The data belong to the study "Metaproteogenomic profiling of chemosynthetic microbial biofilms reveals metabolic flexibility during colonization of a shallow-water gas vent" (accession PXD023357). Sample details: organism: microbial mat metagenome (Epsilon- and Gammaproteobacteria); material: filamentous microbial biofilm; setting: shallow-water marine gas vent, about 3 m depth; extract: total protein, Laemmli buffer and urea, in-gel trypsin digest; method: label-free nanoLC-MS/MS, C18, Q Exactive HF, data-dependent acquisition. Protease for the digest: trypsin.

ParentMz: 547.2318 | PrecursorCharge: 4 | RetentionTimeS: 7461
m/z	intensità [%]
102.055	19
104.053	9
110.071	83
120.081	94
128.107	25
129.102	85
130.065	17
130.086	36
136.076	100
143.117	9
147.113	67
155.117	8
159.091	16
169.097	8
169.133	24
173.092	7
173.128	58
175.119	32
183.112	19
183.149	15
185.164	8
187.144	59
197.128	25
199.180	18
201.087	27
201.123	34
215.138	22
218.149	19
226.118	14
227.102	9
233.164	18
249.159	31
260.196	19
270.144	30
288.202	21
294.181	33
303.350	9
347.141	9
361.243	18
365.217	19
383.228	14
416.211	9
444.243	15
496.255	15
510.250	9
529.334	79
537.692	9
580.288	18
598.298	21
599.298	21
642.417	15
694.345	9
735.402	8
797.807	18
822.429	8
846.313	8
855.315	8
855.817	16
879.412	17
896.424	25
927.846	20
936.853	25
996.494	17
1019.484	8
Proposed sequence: VTLYDGSFHDVDSSEMAFK with a calcium ion in place of two protons (+37.947 Da) (unlocalised)
Estimated probability: 0.40
Other candidates: none of these (0.60)
Measured neutral mass: 2184.898 Da
Peak assignments: 136.076: imm. Y; 120.081: imm. F; 129.102: y(1)-H2O; 110.071: imm. H; 147.113: y(1); 187.144: int(TL-CO); 173.128: a(2); 130.086: y(1)-NH3; 201.123: b(2); 294.181: y(2); 936.853: y(16)++; 197.128: int(TL-H2O); 215.138: int(TL); 927.846: y(16)-H2O++; 183.112: y(3)++; 365.217: y(3); 102.055: imm. E; 797.807: y(14)++; 496.255: y(4); 104.053: imm. M; 846.313: y(15)-H2O++; 855.315: y(15)++